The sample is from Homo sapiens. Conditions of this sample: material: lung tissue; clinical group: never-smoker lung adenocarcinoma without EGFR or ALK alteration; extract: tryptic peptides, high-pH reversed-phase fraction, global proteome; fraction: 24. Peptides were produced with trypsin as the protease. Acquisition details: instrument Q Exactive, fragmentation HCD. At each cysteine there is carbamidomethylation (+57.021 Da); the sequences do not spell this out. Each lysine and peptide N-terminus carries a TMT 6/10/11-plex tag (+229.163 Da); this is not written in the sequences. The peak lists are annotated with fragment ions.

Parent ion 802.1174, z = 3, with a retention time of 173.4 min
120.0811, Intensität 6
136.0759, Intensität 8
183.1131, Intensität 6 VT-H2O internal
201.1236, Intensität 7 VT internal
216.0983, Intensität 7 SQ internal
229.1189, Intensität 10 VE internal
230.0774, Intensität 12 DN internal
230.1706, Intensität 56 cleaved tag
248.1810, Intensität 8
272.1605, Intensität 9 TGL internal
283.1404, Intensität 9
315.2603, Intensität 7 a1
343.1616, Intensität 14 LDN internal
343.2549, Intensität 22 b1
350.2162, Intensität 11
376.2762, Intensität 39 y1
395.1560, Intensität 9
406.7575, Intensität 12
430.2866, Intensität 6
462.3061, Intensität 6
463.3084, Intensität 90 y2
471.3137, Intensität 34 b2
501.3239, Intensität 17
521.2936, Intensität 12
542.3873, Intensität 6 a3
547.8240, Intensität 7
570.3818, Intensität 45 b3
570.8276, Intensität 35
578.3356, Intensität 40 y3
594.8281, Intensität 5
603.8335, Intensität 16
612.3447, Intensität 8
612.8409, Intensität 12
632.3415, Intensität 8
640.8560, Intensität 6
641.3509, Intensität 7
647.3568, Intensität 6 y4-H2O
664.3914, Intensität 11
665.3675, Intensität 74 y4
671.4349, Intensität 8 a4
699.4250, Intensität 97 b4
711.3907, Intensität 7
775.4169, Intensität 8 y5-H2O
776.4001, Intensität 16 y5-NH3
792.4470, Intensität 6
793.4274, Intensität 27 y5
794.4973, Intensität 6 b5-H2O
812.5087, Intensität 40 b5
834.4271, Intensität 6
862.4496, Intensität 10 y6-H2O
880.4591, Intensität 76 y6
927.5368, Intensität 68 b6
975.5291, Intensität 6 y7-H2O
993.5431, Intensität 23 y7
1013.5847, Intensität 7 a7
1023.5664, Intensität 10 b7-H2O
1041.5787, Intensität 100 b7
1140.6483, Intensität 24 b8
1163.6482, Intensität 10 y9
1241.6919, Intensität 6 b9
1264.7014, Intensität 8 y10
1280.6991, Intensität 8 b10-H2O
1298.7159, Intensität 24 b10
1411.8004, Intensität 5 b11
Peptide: LQVELDNVTGLLSQSDSK 0.99
Precursor error: +1.7 ppm
Explained intensity: 82%
Backbone bonds with an ion: 17 of 17
Species: Homo sapiens
Neutral mass: 2403.330 Da
Order not fixed by the main ion series: none